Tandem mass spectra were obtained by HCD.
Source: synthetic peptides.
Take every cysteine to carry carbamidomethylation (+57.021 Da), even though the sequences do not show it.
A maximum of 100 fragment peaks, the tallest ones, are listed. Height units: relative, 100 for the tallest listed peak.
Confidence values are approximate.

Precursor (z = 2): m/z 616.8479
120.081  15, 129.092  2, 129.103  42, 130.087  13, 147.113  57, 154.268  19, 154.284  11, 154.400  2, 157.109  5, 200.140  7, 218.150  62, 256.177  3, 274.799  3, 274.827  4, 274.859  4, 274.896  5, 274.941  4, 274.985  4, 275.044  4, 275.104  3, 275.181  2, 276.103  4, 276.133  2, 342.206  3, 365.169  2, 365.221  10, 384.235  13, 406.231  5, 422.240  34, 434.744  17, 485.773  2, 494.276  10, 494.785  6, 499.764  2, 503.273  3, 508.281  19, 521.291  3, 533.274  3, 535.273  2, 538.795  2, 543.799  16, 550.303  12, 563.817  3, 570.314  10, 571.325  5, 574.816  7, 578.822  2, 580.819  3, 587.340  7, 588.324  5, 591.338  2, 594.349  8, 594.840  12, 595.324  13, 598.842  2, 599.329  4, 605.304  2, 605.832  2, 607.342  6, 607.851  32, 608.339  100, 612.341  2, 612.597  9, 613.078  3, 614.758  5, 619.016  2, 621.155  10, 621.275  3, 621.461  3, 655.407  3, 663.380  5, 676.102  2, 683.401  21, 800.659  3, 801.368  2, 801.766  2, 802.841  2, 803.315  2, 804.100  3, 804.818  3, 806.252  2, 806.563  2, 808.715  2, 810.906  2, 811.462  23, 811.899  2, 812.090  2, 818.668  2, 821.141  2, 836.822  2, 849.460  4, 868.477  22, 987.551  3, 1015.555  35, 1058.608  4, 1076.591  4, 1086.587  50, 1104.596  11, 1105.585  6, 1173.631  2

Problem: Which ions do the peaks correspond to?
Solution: 120.081 is F immonium | 129.103 is y1-H2O | 130.087 is y1-NH3 | 147.113 is y1 | 200.140 is y2-H2O | 218.150 is y2 | 256.177 is b2 | 276.133 is int GFA | 342.206 is b5^2 | 365.221 is y3 | 384.235 is b3 | 406.231 is b6^2 | 422.240 is y4 | 434.744 is b7^2 | 499.764 is b8-NH3^2 | 508.281 is b8^2 | 533.274 is y5-NH3 | 535.273 is b9-NH3^2 | 538.795 is y9^2 | 543.799 is b9^2 | 550.303 is y5 | 570.314 is b4 | 607.851 is precursor-H2O^2 | 608.339 is precursor-NH3^2 | 655.407 is a5 | 663.380 is y6 | 683.401 is b5 | 811.462 is b6 | 849.460 is y7 | 868.477 is b7 | 987.551 is a8 | 1015.555 is b8 | 1076.591 is y9 | 1086.587 is b9

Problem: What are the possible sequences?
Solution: RVQWLQGFAK [99%]

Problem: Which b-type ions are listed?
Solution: b2, b3, b4, b5, b6, b7, b8 and b9.

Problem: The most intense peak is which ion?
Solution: The signal at m/z 608.339 corresponds to precursor-NH3^2, namely the whole peptide after loss of ammonia.